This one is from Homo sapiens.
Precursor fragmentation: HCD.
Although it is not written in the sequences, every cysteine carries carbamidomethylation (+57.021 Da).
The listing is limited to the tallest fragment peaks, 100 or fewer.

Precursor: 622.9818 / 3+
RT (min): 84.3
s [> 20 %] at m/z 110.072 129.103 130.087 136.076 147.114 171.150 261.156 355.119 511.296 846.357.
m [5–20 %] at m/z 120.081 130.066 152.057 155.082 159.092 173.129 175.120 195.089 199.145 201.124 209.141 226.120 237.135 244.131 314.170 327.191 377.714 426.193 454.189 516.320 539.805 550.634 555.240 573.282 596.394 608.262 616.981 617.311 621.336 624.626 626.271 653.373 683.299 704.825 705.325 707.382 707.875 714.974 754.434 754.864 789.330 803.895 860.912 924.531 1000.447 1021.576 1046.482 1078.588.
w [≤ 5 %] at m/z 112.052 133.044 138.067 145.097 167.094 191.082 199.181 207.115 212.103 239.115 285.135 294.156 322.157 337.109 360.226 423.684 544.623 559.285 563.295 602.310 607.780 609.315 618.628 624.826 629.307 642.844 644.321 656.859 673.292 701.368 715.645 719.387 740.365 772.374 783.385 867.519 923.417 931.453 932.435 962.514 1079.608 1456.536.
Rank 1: CGHVTAYGPGLTHGVVNK
Estimated probability: 99%
Chemical formula: C81H127N25O24S | Theoretical neutral mass: 1865.9207 Da | Precursor error: +1.6 ppm | Bonds covered: 16 of 17 | Protein's organism: Homo sapiens | Measured neutral mass: 1865.924 Da | Residues whose order the peaks leave open: C1-G2
Annotated peaks:
110.07	imm(H)
129.10	y1-H2O
136.08	imm(Y)
355.12	b3
147.11	y1
130.09	y1-NH3
511.30	y10++
261.16	y2
846.36	b8
171.15	int(VV-CO)
653.37	y6
754.43	y7
617.31	precursor-NH3+++
516.32	y5
789.33	b7
626.27	b6
539.81	y11++
454.19	b4
327.19	y6++
155.08	int(GP)
1000.45	b10
924.53	y9
209.14	int(HV-CO)
426.19	a4
550.63	y16+++
555.24	b5
803.90	b16++
377.71	y7++
244.13	y2-NH3
199.15	int(VV)
621.34	y12++
237.14	int(HV)
195.09	int(GH)
1021.58	y10
616.98	precursor-H2O+++
705.33	b14++ isotope
608.26	b6-H2O
707.38	y14++
704.83	b14++
201.12	int(VT)
173.13	int(VT-CO)
860.91	b17++
1078.59	y11
167.09	int(GH-CO)
212.10	int(GPG)
656.86	y13++
133.04	a1
360.23	y3
337.11	b3-H2O
239.12	int(TH)
607.78	b12++
294.16	int(GHV)
563.30	int(PGLTHG)
867.52	y8
423.68	b8++